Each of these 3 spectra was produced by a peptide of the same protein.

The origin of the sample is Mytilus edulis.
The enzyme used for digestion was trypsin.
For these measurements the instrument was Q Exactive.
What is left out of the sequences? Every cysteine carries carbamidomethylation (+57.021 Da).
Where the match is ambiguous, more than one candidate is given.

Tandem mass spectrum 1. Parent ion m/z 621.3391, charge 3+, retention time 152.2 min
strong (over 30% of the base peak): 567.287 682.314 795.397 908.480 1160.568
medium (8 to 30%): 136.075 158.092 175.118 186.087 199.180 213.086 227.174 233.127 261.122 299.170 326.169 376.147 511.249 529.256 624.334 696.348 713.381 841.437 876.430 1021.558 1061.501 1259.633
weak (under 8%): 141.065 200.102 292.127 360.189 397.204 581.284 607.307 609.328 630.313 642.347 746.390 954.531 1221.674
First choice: NAIETLAQLLLDYQTR (0.99)
Matched peaks:
136.075	imm(Y)
158.092	a2
175.118	y1
186.087	b2
200.102	int AQ
292.127	int YQ
299.170	b3
511.249	b5-H2O
529.256	b5
567.287	y4
624.334	b6-H2O
642.347	b6
682.314	y5
696.348	b7-NH3
713.381	b7
795.397	y6
841.437	b8
908.480	y7
954.531	b9
1021.558	y8
Likely co-fragmented peptide: ILDPYVVGEEHYTVAR (3+, m/z 620.99): b2 227.174, y6 746.390, y9 1061.501, y10 1160.568, y11 1259.633

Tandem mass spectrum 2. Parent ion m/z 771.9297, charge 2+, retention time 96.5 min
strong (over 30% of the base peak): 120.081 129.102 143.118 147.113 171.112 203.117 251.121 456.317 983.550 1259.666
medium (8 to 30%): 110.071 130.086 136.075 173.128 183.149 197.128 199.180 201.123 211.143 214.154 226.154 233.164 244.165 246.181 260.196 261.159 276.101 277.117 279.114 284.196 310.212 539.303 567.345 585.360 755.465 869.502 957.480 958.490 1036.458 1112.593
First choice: AVIFENNGIEPLVK (0.99)
Matched peaks:
120.081	imm(F)
129.102	y1-H2O
130.086	y1-NH3
143.118	a2
147.113	y1
171.112	b2
183.149	int PL-CO
211.143	int PL
233.164	int IF-CO
246.181	y2
261.159	int IF
277.117	int FE
284.196	b3
310.212	int PLV
456.317	y4
567.345	y5-H2O
585.360	y5
755.465	y7
869.502	y8
958.490	b9
983.550	y9
1112.593	y10
1259.666	y11

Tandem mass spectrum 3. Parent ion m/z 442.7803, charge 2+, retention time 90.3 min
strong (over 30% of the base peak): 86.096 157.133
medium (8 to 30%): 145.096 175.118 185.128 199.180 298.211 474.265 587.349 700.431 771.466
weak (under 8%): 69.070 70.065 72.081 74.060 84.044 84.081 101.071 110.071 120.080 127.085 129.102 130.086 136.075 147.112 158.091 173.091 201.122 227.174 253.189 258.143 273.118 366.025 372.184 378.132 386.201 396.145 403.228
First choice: LALLALDR (0.99)
Matched peaks:
86.096	imm(L/I)
157.133	a2
158.091	y1-NH3
175.118	y1
185.128	b2
199.180	int LL-CO
227.174	int LL
273.118	y2-NH3
298.211	b3
386.201	y3-NH3
403.228	y3
474.265	y4
587.349	y5
700.431	y6
771.466	y7

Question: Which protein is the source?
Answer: Armadillo repeat-containing protein 3 (MEDL_57363, A0A8S3UNT4).

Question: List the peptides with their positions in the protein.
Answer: AVIFENNGIEPLVK (163-176), NAIETLAQLLLDYQTR (188-203), LALLALDR (229-236).

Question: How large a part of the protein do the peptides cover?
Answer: 4%, that is 38 of 930 residues.